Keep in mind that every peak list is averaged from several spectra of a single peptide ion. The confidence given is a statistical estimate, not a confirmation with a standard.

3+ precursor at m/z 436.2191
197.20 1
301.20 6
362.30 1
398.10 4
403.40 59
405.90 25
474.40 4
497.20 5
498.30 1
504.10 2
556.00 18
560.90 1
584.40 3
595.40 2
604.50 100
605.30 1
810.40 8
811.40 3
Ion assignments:
197.20  b2
301.20  y3
403.40  y11(3+)
405.90  y8(2+)
474.40  y9(2+)
497.20  b4
498.30  b4+i
556.00  y10(2+)
584.40  y6
595.40  y11-18(2+)
604.50  y11(2+)
810.40  y8
811.40  y8+i
Putative peptide: VPYHPEGPEGPK
Assignment confidence: 99%
Mods: none | Formula: C60H87N15O18 | Calculated mass: 1305.6354 Da | Bond coverage: 6 of 11 | Organism: Schizosaccharomyces pombe

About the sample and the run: Sample species: Schizosaccharomyces pombe. Fragmented by CID. Fragments were measured at unit resolution, so match them within 0.5 m/z.